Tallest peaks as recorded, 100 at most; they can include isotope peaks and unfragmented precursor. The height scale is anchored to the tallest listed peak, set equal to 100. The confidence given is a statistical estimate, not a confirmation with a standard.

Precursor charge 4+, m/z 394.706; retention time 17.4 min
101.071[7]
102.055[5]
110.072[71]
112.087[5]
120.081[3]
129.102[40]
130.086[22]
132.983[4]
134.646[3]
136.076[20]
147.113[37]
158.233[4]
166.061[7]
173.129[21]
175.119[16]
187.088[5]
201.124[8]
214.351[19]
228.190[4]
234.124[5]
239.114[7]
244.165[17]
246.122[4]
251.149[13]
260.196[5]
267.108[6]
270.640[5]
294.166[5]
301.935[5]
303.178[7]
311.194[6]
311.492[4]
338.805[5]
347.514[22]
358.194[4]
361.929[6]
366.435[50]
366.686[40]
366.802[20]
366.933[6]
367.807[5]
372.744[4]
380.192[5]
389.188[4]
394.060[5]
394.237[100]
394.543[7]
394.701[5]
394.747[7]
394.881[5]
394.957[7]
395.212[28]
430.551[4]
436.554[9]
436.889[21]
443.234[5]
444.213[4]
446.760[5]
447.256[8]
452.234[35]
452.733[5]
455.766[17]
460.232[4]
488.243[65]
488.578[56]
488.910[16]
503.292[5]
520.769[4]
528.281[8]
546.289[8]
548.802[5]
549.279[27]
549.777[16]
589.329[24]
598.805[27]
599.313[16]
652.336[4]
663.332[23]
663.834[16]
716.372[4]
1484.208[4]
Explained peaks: y1 = 175.119, y2 = 303.178, y4 = 503.292, y7^2 = 452.234, y8^2 = 520.769, y8^3 = 347.514, y9^2 = 549.279, y10^2 = 598.805, y11^2 = 663.332, y12^3 = 488.243, y12^4 = 366.435, b2 = 251.149, b3 = 380.192, y7-H2O^2 = 443.234, imm(Q) = 101.071, imm(E) = 102.055, imm(H) = 110.072, imm(R-NH3) = 112.087, y12^4 isotope = 366.686, y7^2 isotope = 452.733, y12^3 isotope = 488.578, y12^3 2nd isotope = 488.910, y9^2 isotope = 549.777, y11^2 isotope = 663.834
Sequence: LHEVGHERDSLQR
Certainty: confident, 99%
Alternative assignments: -
Modified residues: none; Elemental formula: C65H106N24O22; Monoisotopic mass: 1574.7914 Da; Explained intensity: 46%; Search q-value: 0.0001; Protein: Liprin-alpha 1 (Ppfia1, B8QI33); Neutral mass: 1574.795 Da; Residues the ladder does not order: E7-D9, S10-L11

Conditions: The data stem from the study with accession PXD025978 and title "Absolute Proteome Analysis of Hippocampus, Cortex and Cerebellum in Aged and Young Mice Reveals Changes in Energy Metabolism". The sample analysed here came from Mus musculus. Recorded for this sample: strain: C57BL/10J; extract: SDS lysate, MED FASP LysC and trypsin digest. Enzyme: trypsin. Precursors were fragmented using HCD; instrument: Q Exactive HF.